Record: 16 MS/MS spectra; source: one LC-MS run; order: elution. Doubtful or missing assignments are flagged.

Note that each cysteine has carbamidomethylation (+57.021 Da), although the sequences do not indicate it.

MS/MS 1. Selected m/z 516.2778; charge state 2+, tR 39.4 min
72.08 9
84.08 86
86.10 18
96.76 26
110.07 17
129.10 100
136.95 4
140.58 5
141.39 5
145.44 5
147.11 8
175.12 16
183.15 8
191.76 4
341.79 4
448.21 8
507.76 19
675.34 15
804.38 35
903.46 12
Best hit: KVENLGTDR
Match probability: 0.99
Peaks accounted for: 84.08 imm K-NH3, 804.38 y7, 507.76 parent-NH3 2+, 86.10 imm L/I, 175.12 y1, 675.34 y6, 903.46 y8, 72.08 imm V, 448.21 y4

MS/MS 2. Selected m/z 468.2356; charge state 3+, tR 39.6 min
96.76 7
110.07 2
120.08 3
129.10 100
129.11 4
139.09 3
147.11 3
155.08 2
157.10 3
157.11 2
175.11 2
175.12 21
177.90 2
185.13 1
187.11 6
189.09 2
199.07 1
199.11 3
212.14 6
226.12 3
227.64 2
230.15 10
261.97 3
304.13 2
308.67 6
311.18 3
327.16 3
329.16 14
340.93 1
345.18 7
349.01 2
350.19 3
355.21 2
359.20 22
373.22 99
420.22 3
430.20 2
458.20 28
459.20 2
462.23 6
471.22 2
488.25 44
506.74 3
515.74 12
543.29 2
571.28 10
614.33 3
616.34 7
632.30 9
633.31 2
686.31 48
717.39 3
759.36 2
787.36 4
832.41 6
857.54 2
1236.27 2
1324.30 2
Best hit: RGDEIDTKDPTR
Match probability: 0.99
Peaks accounted for: 373.22 y3, 686.31 b6, 488.25 y4, 458.20 b4, 359.20 y6 2+, 175.12 y1, 329.16 b3, 515.74 b9 2+, 230.15 internal TK, 571.28 b5, 345.18 internal DTK, 616.34 y5, 832.41 y7, 308.67 y5 2+, 212.14 internal TK-H2O, 187.11 y3 2+, 462.23 parent-H2O 3+, 787.36 b7, 129.11 a1, 327.16 internal DTK-H2O, 506.74 b9-H2O 2+, 717.39 y6, 350.19 y6-H2O 2+, 199.11 internal PT, 543.29 a5, 430.20 a4, 759.36 a7, 355.21 y3-H2O, 157.11 y1-H2O, 471.22 y4-NH3

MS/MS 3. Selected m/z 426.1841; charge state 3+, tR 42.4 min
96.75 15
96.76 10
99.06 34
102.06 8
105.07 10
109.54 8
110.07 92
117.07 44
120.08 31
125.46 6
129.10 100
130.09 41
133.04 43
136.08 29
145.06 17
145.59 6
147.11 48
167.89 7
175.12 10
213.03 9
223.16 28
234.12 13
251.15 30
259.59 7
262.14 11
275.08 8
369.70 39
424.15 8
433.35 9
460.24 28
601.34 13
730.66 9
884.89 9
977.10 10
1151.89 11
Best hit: GSCNFHNPTDK
Match probability: 0.90
Peaks accounted for: 129.10 y1-H2O, 110.07 imm H, 147.11 y1, 117.07 a2, 133.04 imm C(cam), 130.09 y1-NH3, 120.08 imm F, 460.24 y4, 145.06 b2, 262.14 y2

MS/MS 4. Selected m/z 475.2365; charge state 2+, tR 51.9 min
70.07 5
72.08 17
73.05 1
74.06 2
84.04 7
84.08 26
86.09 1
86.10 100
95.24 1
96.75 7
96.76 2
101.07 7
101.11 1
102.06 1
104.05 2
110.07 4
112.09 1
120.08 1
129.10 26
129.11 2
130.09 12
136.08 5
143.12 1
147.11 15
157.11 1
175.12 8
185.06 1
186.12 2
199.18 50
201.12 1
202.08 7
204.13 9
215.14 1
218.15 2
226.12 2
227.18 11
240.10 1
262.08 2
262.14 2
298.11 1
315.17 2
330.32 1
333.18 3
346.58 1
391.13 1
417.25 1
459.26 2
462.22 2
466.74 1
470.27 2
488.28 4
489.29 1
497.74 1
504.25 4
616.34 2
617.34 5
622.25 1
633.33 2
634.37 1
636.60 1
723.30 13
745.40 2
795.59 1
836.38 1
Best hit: LITCEADK
Match probability: 0.99
Peaks accounted for: 86.10 imm L/I, 199.18 a2, 129.10 y1-H2O, 84.08 imm K-NH3, 147.11 y1, 723.30 y6, 130.09 y1-NH3, 227.18 b2, 84.04 imm E-H2O, 333.18 y3, 462.22 y4, 74.06 imm T, 262.08 internal TC, 315.17 y3-H2O, 262.14 y2, 102.06 imm E, 622.25 y5, 391.13 internal TCE, 215.14 internal IT, 101.11 imm K, 836.38 y7

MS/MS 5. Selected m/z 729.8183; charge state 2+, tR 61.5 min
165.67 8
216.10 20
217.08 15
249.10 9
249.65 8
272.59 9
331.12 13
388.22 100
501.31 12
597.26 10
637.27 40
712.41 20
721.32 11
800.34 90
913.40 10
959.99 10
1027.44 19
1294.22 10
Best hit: TDNTNIYTNSCR
Match probability: 0.90
Peaks accounted for: 800.34 y6, 637.27 y5, 216.10 internal NT, 1027.44 y8, 217.08 b2, 331.12 b3

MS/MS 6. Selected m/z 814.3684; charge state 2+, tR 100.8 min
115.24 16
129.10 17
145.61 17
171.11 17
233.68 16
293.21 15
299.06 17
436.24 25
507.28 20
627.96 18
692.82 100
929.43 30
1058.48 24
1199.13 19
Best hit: AGDPTQEYCVATTSK
Match probability: 0.90
Peaks accounted for: 692.82 y12 2+, 929.43 y8, 436.24 y4, 1058.48 y9, 507.28 y5, 129.10 y1-H2O, 171.11 internal VA

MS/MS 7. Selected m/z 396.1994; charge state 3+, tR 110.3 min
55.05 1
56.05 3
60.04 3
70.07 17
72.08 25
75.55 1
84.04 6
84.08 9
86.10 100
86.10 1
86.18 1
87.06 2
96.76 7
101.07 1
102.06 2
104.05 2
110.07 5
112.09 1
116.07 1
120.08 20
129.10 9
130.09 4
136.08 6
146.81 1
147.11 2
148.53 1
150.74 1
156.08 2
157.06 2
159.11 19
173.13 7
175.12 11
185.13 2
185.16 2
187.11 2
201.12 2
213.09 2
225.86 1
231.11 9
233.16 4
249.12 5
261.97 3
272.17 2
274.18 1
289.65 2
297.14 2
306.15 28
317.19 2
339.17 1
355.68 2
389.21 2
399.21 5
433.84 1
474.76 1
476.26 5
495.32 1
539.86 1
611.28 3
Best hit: EFLSVPDHSR
Match probability: 0.70
Peaks accounted for: 86.10 imm L/I, 306.15 y5 2+, 72.08 imm V, 120.08 imm F, 159.11 internal SV-CO, 70.07 imm P, 175.12 y1, 173.13 internal LS-CO, 84.04 imm E-H2O, 399.21 y3, 249.12 a2, 110.07 imm H, 611.28 y5, 60.04 imm S, 297.14 y5-H2O 2+, 187.11 internal SV, 102.06 a1, 201.12 internal LS, 213.09 internal PD, 355.68 y6 2+, 112.09 imm R-NH3

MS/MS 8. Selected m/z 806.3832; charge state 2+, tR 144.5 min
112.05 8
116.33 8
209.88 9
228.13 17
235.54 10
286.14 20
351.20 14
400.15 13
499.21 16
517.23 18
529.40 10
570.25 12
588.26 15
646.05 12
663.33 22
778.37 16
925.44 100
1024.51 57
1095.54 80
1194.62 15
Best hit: SGSGEVAVFDATNTTR
Match probability: 0.90
Peaks accounted for: 925.44 y8, 1095.54 y10, 1024.51 y9, 663.33 y6, 286.14 internal GEV, 517.23 b6, 499.21 b6-H2O, 778.37 y7, 588.26 b7, 1194.62 y11, 400.15 b5-H2O, 570.25 b7-H2O

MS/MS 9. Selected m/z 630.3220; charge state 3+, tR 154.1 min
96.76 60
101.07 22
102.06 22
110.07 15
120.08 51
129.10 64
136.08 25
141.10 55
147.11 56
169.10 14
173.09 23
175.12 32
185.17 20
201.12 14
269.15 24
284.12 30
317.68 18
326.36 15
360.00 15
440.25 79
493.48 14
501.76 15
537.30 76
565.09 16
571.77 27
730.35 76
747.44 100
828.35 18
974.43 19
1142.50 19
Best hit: KPDVPPLPADEPEEEVK
Match probability: 0.90
Peaks accounted for: 747.44 b7, 440.25 b4, 730.35 y6, 537.30 b5, 129.10 y1-H2O, 147.11 y1, 141.10 internal PA-CO, 284.12 internal PAD, 571.77 y10 2+, 269.15 b5 2+, 102.06 imm E, 1142.50 y10, 974.43 y8, 317.68 b6 2+, 169.10 internal PA

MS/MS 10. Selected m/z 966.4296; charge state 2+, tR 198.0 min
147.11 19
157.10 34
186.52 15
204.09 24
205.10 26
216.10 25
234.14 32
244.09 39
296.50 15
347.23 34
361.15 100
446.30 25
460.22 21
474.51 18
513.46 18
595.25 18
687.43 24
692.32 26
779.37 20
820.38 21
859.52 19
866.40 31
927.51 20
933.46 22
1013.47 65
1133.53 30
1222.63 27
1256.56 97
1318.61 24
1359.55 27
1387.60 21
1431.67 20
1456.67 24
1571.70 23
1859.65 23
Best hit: TMQDSINEFSSSEDTLK
Match probability: 0.90
Peaks accounted for: 361.15 b3, 1256.56 y11, 1013.47 y9, 866.40 y8, 205.10 a2, 1456.67 y13, 1571.70 y14, 779.37 y7, 147.11 y1

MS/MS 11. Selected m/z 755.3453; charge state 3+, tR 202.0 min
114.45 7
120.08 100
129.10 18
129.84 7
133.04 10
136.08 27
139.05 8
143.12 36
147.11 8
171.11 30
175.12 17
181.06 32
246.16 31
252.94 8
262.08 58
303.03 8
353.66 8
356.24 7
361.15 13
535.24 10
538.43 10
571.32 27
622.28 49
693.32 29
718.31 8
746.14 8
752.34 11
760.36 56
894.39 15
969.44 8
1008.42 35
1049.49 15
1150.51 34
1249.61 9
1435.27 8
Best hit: AVADDCLPPAFVNSNASSESGR
Match probability: 0.90
Peaks accounted for: 120.08 imm F, 760.36 y15 2+, 622.28 y6, 143.12 a2, 1008.42 y10, 171.11 b2, 693.32 y7, 175.12 y1, 894.39 y9, 133.04 imm C(cam), 535.24 y5

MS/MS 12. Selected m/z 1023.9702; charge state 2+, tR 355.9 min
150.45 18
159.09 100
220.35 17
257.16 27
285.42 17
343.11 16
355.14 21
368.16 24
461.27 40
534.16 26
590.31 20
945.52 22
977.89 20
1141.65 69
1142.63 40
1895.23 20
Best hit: EGWCEEDPVEILESVQK
Match probability: 0.90
Peaks accounted for: 159.09 imm W, 1141.65 y10, 461.27 y4, 257.16 y2-H2O, 945.52 y8, 355.14 b3-H2O, 590.31 y5

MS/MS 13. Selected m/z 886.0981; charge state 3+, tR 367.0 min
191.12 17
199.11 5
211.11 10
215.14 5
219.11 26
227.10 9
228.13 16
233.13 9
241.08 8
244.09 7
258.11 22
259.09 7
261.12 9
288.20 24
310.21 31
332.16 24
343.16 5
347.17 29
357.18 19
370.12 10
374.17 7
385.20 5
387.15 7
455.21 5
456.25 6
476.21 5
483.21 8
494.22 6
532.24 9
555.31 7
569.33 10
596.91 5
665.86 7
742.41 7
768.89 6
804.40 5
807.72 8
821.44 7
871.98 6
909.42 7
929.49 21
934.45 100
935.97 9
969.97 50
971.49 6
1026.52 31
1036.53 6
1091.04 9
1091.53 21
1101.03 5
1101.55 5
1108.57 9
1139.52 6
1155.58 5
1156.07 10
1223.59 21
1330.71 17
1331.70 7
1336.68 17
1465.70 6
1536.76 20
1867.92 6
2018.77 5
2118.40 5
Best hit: FAQEELAPYAAEIDAKDEFTELR
Match probability: 0.99
Peaks accounted for: 934.45 y16 2+, 969.97 y17 2+, 1026.52 y18 2+, 347.17 b3, 219.11 b2, 332.16 internal APY, 288.20 y2, 258.11 internal QE, 1091.53 y9-NH3, 1223.59 y10, 1536.76 y13, 1336.68 y11, 191.12 a2, 1091.04 y19 2+, 1108.57 y9, 532.24 internal PYAAE, 233.13 internal PY-CO, 261.12 internal PY, 241.08 internal EE-H2O, 909.42 y7, 259.09 internal EE, 1465.70 y12, 768.89 y13 2+, 1867.92 y16, 1155.58 y20 2+, 804.40 y14 2+, 476.21 b4, 455.21 y7 2+

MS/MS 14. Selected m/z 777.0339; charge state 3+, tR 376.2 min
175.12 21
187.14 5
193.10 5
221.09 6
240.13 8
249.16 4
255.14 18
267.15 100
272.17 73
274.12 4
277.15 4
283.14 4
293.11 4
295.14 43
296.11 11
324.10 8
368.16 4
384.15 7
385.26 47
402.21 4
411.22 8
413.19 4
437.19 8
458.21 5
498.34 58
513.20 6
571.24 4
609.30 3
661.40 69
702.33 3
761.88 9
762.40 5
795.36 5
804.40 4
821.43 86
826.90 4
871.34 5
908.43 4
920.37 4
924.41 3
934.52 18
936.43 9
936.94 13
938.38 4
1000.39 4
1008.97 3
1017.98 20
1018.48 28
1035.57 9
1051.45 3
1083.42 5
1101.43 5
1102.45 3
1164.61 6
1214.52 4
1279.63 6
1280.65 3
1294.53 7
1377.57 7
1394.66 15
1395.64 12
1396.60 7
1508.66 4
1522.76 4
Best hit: FFYGYEKDDETLCYIIPR
Match probability: 0.99
Peaks accounted for: 267.15 a2, 821.43 y6, 272.17 y2, 661.40 y5, 498.34 y4, 385.26 y3, 295.14 b2, 1018.48 y16 2+ iso1, 175.12 y1, 1017.98 y16 2+, 934.52 y7, 255.14 y2-NH3, 1394.66 y11, 296.11 internal CY-CO, 1035.57 y8, 761.88 y12 2+, 437.19 internal LCY, 324.10 internal CY, 411.22 y6 2+, 1294.53 b10, 1377.57 b11-H2O, 384.15 internal YGY, 1164.61 y9, 221.09 internal YG, 513.20 internal YGYE, 1279.63 y10, 193.10 internal YG-CO, 458.21 b3, 368.16 internal FYG, 1508.66 b12, 274.12 internal LC, 804.40 y6-NH3, 249.16 internal YI-CO, 1522.76 y12, 293.11 internal YE, 277.15 internal YI, 1008.97 y16-H2O 2+

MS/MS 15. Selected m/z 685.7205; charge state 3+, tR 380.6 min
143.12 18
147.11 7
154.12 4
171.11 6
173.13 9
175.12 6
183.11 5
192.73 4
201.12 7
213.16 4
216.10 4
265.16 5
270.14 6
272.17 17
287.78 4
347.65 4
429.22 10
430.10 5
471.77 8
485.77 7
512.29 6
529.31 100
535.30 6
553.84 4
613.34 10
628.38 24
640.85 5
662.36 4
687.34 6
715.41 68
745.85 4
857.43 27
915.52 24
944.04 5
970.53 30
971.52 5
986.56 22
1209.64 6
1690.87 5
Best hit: AVDKTLNDLVASISVPISGR
Match probability: 0.90
Peaks accounted for: 529.31 y5, 715.41 y7, 970.53 b9, 857.43 b8, 915.52 y9, 986.56 y10, 143.12 a2, 429.22 b8 2+, 173.13 internal SI-CO, 201.12 internal SI, 485.77 b9 2+, 175.12 y1, 1209.64 b12-H2O, 535.30 b10 2+, 171.11 b2, 265.16 y5 2+, 183.11 internal SI-H2O, 662.36 b13-NH3 2+, 213.16 internal LV

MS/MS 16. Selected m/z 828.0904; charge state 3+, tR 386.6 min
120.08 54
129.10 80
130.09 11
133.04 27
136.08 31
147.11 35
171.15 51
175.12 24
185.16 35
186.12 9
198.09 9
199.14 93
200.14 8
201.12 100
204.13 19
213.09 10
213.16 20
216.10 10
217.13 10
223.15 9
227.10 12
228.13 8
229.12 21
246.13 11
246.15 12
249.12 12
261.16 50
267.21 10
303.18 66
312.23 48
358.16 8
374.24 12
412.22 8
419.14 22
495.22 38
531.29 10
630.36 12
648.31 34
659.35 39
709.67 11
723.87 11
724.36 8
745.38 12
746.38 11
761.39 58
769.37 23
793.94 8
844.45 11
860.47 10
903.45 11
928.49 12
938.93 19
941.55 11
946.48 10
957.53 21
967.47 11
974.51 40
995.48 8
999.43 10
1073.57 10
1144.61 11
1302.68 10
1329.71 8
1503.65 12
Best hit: AKLDDPEPSVQSAAVNVICELAR
Match probability: 0.99
Peaks accounted for: 761.39 y6, 974.51 y8, 648.31 y5, 133.04 imm C(cam), 175.12 y1, 769.37 b7, 246.15 y2, 746.38 b15-NH3 2+, 1144.61 y10, 1302.68 y12, 860.47 y7, 1073.57 y9, 200.14 b2

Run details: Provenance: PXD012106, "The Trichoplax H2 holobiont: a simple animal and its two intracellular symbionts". The sample derives from Trichoplax sp. H2. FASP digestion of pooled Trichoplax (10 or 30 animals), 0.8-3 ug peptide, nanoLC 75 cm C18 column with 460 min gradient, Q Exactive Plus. Conditions of this sample: material: whole animals. Cleaved with trypsin. Fragmentation used: HCD.